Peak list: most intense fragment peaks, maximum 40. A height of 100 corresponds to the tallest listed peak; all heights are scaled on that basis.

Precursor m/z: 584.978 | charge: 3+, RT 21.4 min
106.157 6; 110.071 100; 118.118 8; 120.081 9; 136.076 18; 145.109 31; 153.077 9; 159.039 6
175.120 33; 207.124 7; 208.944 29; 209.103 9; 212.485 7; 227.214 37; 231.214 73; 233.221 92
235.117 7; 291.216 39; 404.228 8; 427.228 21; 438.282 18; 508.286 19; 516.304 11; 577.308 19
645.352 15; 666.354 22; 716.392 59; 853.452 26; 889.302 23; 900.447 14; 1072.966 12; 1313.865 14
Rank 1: (itraq4)-SYLSAPHHAELVER
ID confidence: strong, 90%
Modified residues: an iTRAQ 4-plex tag on the N-terminus
Chemical formula: C75[13C]3H121N22[15N]O23
Calculated monoisotopic mass: 1751.9077 Da
Share of listed intensity explained: 48%
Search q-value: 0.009
Residues whose order the peaks leave open: S1-L3, S4-A5, P6-H7, E10-E13
Assignments: 110.071 H immonium, 136.076 Y immonium, 145.109 tag ion, 175.120 y1, 207.124 PH-28 internal, 209.103 HA internal, 235.117 PH internal, 427.228 y7^2, 508.286 b3, 577.308 b4-18, 645.352 y5, 666.354 b5, 716.392 y6, 853.452 y7

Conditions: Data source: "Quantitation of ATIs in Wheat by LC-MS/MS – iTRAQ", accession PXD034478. The study's record names Triticum aestivum and Triticum turgidum subsp. durum. Sample details: material: wholemeal flour (grain); extract: total extractable protein (50% 1-propanol, Tris-HCl, DTT), tryptic peptides; itraq mix: control cultivar (114, 116) and ATI-silenced line (115, 117). Protease: trypsin. The instrument was Q Exactive HF.